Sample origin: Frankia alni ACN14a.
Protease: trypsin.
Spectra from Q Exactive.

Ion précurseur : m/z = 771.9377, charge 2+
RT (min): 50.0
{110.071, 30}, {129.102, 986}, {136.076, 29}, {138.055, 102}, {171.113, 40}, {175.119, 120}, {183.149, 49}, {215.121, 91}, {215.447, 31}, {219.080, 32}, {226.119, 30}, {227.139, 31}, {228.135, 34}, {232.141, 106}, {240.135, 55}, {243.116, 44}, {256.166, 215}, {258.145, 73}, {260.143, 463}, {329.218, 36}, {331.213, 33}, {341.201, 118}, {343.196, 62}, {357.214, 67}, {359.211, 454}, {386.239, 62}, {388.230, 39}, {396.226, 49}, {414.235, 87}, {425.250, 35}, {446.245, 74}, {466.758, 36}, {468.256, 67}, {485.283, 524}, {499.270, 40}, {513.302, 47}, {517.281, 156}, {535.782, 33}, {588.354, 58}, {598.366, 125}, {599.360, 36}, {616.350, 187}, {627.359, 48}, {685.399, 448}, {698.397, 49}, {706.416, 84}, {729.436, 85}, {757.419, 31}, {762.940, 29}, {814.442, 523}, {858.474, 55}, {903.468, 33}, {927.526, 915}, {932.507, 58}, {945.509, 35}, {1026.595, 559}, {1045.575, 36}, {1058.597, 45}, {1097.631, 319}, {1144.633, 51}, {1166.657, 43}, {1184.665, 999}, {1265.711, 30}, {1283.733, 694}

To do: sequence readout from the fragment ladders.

The precursor ion (m/z 771.9377, charge 2+) has a neutral mass of 1541.861 Da.

Reading the y ions from the C-terminus, with water plus a proton (19.018) as the start:
y1 175.119: +156.101 = R
y2 232.141: +57.022 = G
y3 331.213: +99.072 = V
y4 388.230: +57.017 = G
y5 485.283: +97.053 = P
y6 598.366: +113.083 = L/I
y7 685.399: +87.033 = S
y8 814.442: +129.043 = E
y9 927.526: +113.084 = L/I
y10 1026.595: +99.069 = V
y11 1097.631: +71.036 = A
y12 1184.665: +87.034 = S
y13 1283.733: +99.068 = V
MH+ - last y ion: 259.14 = a gap, perhaps K + M

The b series goes from the N-terminus, and its starting value is a proton (1.007):
b2 260.143: +259.136 = a gap, perhaps K + M
b3 359.211: +99.068 = V
b4 446.245: +87.034 = S
b5 517.281: +71.036 = A
b6 616.350: +99.069 = V
b7 729.436: +113.086 = L/I
b8 858.474: +129.038 = E
b9 945.509: +87.035 = S
b10 1058.597: +113.088 = L/I

These steps get as far as (259.136 Da)VSAVLESLPGVGR, leaving the gaps open. L is written for L/I.

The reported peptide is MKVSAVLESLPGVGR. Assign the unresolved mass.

259.136 = MK (calculated 259.135)
The whole peptide comes to 1541.860 Da, against 1541.861 measured.

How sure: 0.99
Ion assignments:
int AV 171.11
y1+ 175.12
y2+ 232.14
int VSA-H2O 240.14
b2-NH3+ 243.12
int VSA 258.15
b2+ 260.14
y3+ 331.21
b3-H2O+ 341.20
int VSAV 357.21
b3+ 359.21
int KVSA 386.24
y4+ 388.23
b4+ 446.25
y5-NH3+ 468.26
y5+ 485.28
b5-H2O+ 499.27
b5+ 517.28
a6+ 588.35
y6+ 598.37
b6+ 616.35
y7+ 685.40
y14++ 706.42
b7+ 729.44
y8+ 814.44
b8+ 858.47
y9+ 927.53
b9+ 945.51
y10+ 1026.60
b10+ 1058.60
y11+ 1097.63
y12-H2O+ 1166.66
y12+ 1184.67
y13-H2O+ 1265.71
y13+ 1283.73